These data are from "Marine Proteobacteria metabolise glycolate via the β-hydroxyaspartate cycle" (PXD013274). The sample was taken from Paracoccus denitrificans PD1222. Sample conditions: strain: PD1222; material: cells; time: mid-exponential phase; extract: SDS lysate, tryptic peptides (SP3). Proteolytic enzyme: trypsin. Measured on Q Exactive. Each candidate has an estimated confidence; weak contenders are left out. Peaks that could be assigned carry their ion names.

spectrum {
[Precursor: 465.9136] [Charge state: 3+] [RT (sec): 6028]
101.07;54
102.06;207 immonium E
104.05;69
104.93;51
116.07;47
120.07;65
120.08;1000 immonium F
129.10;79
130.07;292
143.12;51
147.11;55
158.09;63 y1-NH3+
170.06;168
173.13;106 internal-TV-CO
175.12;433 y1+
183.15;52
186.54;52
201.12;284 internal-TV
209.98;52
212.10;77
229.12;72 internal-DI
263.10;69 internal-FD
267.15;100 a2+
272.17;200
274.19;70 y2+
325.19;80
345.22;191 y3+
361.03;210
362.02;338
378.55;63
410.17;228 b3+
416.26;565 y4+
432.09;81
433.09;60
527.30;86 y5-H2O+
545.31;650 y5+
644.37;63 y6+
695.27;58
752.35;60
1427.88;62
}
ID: FFDIGATVEAAVR
Reliability: confident, 99%
Next best: none found
Mods: none | Elemental formula: C64H98N16O19 | Theoretical neutral mass: 1394.7194 Da | Mass error: -0.3 ppm | Matched intensity: 64% | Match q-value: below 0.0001 | Protein match: Orotidine 5'-phosphate decarboxylase (pyrF, A1AY33) | Protein's organism: Paracoccus denitrificans | Neutral mass: 1394.719 Da | Stretches of unproven order: F1-D3, I4-T7